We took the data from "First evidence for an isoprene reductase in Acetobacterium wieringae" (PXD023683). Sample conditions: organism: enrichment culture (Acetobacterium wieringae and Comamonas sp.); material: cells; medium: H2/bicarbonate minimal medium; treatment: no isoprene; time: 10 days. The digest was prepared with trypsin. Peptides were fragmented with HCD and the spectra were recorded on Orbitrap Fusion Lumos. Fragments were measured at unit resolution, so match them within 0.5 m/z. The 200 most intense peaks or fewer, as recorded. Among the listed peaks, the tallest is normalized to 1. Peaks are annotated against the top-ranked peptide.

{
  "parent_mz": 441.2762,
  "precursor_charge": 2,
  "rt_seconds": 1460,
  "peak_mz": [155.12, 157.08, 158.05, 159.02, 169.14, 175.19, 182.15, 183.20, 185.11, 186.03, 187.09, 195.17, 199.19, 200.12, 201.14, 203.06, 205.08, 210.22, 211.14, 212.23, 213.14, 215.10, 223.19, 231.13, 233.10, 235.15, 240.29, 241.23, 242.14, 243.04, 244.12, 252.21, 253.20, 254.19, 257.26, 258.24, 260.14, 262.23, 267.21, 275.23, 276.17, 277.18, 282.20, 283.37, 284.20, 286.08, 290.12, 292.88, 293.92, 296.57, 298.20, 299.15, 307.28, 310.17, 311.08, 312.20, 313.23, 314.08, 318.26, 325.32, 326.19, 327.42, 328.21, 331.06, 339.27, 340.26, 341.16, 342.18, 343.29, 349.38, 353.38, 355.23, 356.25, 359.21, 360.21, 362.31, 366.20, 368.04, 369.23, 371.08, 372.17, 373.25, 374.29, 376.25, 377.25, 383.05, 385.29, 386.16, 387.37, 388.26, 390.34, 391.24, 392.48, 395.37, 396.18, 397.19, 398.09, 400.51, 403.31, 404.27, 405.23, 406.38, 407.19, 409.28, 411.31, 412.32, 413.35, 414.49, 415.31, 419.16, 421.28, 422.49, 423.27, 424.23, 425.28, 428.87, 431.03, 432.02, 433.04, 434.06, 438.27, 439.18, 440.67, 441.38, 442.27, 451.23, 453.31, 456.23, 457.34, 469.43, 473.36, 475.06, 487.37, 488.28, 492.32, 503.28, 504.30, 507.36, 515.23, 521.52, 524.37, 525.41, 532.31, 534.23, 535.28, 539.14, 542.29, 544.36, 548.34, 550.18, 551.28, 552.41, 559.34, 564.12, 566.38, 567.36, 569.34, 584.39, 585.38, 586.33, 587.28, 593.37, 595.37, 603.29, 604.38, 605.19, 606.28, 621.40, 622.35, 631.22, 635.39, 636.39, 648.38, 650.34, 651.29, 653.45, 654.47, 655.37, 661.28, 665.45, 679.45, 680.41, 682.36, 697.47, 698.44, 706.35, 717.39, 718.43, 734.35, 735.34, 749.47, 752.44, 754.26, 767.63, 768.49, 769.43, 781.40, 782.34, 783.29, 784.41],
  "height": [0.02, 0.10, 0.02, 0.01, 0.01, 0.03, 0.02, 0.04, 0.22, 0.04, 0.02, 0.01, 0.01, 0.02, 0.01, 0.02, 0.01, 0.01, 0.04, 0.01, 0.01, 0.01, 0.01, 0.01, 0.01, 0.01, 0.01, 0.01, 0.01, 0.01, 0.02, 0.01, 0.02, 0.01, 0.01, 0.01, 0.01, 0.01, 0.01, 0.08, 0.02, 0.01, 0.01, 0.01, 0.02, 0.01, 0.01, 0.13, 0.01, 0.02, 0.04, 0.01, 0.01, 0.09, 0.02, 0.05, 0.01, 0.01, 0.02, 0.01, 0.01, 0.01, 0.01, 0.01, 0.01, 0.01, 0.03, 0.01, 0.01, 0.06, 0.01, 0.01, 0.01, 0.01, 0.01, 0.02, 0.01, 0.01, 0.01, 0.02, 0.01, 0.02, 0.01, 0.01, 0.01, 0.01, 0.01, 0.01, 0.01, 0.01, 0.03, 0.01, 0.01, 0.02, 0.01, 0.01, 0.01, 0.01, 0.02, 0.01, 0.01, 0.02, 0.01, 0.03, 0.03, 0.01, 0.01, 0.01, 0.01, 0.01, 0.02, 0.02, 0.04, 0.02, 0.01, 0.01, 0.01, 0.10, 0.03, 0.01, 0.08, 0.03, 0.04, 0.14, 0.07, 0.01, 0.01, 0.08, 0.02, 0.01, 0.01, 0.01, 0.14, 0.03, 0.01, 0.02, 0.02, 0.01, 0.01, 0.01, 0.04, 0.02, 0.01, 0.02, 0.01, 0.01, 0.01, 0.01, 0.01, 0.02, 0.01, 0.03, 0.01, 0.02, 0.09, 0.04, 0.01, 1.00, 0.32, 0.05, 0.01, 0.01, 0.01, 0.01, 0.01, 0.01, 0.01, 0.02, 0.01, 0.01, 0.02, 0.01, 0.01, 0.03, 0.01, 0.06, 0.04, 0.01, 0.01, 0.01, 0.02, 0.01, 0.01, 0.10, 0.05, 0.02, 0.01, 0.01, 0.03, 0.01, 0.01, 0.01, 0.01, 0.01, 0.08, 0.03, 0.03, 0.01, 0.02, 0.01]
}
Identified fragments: [(275.23, "y2 +KK"), (390.34, "y3 +D"), (487.37, "y4 +P"), (584.39, "y5 +P"), (292.88, "y5(2+)"), (697.47, "y6 +I"), (768.49, "y7 +A"), (185.11, "b2 +LA"), (298.20, "b3 +I"), (373.25, "y3-NH3"), (566.38, "y5-H2O"), (157.08, "a2"), (488.28, "y4 iso1"), (585.38, "y5 iso1"), (698.44, "y6 iso1"), (769.43, "y7 iso1")]
Peptide call: LAIPPDKK
Assignment confidence: 0.99
Modified residues: none
Share of listed intensity explained: 43%
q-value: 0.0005